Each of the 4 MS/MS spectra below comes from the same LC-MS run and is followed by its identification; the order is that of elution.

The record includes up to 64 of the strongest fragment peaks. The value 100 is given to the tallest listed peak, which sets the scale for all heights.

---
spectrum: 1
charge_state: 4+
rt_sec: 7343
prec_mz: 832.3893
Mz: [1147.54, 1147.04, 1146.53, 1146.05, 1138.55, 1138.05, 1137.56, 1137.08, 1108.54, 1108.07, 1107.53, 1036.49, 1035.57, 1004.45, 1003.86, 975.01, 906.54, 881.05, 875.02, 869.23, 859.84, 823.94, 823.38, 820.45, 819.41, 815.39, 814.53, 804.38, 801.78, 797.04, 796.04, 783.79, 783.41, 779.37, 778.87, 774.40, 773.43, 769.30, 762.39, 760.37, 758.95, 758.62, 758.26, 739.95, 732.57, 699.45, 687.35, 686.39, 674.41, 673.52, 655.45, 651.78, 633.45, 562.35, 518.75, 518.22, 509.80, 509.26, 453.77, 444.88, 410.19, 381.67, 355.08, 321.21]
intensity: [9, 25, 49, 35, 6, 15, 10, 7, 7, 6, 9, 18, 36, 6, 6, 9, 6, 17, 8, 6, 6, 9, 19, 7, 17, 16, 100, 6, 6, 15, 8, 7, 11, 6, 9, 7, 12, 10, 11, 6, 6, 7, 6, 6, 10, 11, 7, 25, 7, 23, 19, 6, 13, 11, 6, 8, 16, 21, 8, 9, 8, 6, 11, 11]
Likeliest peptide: [TMTpro]-EQAEGSEPTSGTEGPEHSVNGPASPALNQGS as its M+1 isotope
Conf.: 0.85
PTMs: a TMTpro tag on the N-terminus | Organism: Homo sapiens | Measured neutral mass: 3325.528 Da (M+1 peak)
Assigned peaks: 518.22: y5, 562.35: b2, 633.45: b3, 686.39: y7, 687.35: y7 isotope, 762.39: b4, 773.43: y8, 774.40: y8 isotope, 819.41: b5, 820.45: b5 isotope, 906.54: b6, 975.01: y20++, 1035.57: b7, 1036.49: b7 isotope, 1107.53: b19++, 1137.08: y24-H2O++, 1146.53: y24++

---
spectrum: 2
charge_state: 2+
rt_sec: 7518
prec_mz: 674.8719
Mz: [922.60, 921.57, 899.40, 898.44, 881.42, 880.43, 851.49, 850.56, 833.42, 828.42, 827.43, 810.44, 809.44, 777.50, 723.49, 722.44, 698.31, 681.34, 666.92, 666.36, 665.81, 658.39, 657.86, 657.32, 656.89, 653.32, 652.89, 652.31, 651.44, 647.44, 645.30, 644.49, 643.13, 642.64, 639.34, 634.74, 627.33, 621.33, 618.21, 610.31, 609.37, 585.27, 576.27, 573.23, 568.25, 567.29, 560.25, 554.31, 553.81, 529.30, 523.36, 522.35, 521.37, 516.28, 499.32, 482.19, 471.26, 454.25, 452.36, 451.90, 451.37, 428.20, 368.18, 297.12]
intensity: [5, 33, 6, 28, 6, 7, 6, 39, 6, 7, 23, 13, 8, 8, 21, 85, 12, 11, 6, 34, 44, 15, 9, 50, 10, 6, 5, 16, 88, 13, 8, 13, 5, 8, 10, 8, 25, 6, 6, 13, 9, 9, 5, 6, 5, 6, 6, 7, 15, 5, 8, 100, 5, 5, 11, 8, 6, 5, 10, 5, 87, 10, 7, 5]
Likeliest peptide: LEGQAQAEAK[TMTpro]
Conf.: 0.99
PTMs: a TMTpro tag on K10 | Organism: Homo sapiens | Measured neutral mass: 1347.729 Da
Assigned peaks: 428.20: b4, 451.37: y1, 471.26: a5, 482.19: b5-NH3, 499.32: b5, 522.35: y2, 523.36: y2 isotope, 553.81: y8++, 609.37: b6-H2O, 610.31: b6-NH3, 627.33: b6, 651.44: y3, 652.31: y3 isotope, 665.81: parent-H2O++, 681.34: b7-NH3, 698.31: b7, 722.44: y4, 723.49: y4 isotope, 809.44: b8-H2O, 810.44: b8-NH3, 827.43: b8, 828.42: b8 isotope, 833.42: y5-NH3, 850.56: y5, 851.49: y5 isotope, 880.43: b9-H2O, 898.44: b9, 899.40: b9 isotope, 921.57: y6, 922.60: y6 isotope

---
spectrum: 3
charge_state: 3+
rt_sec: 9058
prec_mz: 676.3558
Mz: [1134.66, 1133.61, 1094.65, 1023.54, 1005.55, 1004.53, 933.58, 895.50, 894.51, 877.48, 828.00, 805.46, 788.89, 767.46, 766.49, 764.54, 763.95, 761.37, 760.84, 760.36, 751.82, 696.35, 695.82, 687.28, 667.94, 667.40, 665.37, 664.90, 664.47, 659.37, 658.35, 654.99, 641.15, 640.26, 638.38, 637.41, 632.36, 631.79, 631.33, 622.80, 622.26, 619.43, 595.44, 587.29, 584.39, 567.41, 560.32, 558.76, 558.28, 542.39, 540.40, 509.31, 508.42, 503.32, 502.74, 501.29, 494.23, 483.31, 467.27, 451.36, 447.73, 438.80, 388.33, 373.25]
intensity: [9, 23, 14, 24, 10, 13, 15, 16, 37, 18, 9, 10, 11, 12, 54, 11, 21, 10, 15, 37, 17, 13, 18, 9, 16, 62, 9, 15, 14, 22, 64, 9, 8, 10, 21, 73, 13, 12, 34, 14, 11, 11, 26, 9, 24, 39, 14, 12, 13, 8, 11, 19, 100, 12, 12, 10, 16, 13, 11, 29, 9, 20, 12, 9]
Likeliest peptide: NEEQK[TMTpro]AEQEEGK[TMTpro]
Conf.: 0.99
PTMs: a TMTpro tag on K5 and a TMTpro tag on K12 | Organism: Homo sapiens | Measured neutral mass: 2026.046 Da
Assigned peaks: 373.25: b3, 451.36: y1, 467.27: b5++, 501.29: b4, 502.74: b6++, 508.42: y2, 509.31: y2 isotope, 567.41: b7++, 619.43: y3-H2O, 631.33: b8++, 637.41: y3, 638.38: y3 isotope, 695.82: b9++, 760.36: b10++, 763.95: y8++, 766.49: y4, 767.46: y4 isotope, 788.89: b11++, 828.00: y9++, 877.48: y5-NH3, 894.51: y5, 895.50: y5 isotope, 933.58: b5, 1004.53: b6, 1005.55: b6 isotope, 1023.54: y6, 1094.65: y7, 1133.61: b7, 1134.66: b7 isotope

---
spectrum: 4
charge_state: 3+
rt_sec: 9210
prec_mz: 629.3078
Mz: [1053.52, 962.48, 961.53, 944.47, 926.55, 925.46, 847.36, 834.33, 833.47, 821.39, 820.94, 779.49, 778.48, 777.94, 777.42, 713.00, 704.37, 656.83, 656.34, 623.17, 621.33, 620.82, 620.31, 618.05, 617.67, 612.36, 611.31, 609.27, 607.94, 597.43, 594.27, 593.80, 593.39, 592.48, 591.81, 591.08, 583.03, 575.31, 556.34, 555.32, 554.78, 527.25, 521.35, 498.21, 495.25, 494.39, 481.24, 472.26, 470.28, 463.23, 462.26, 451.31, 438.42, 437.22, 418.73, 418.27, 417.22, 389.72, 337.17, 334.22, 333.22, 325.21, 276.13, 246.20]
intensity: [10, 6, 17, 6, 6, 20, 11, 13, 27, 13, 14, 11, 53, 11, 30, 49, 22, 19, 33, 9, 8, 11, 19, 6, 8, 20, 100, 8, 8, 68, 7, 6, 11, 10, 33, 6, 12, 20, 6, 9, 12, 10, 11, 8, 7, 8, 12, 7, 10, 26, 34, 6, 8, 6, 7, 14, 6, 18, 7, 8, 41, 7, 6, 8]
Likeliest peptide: [TMTpro]-SEQEFQEQ[Deamidated]LESAR
Conf.: 0.99
PTMs: a TMTpro tag on the N-terminus and deamidation on Q8 | Organism: Homo sapiens | Measured neutral mass: 1884.902 Da
Assigned peaks: 246.20: y2, 333.22: y3, 417.22: y7++, 462.26: y4, 472.26: y8-H2O++, 481.24: y8++, 521.35: b2, 527.25: b6++, 554.78: y9++, 575.31: y5, 583.03: b7-H2O++, 591.81: b7++, 656.34: b8++, 704.37: y6, 713.00: b9++, 777.42: b10++, 778.48: b4, 779.49: b4 isotope, 820.94: b11++, 833.47: y7, 834.33: y7 isotope, 925.46: b5, 926.55: b5 isotope, 944.47: y8-NH3, 961.53: y8, 962.48: y8 isotope, 1053.52: b6

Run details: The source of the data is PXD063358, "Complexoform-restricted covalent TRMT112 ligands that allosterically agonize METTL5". Species sampled: Homo sapiens. The sample: strain: Ramos; material: cells; extract: streptavidin enrichment of probe-labelled proteins (protein-directed ABPP); method: TMT multiplex, MS3, Orbitrap; multiplexed conditions: DMSO or competitors FWG-1A, FWG-1B, FWG-2A, FWG-2B (50 µM, 3 h) followed by alkyne probes FWG-3A, FWG-3B, FWG-4A, FWG-4B (10 µM, 1 h); fraction: 02. Protease for the digest: trypsin. Ions fragmented via CID. Expect fragment mass errors of up to 0.5 m/z.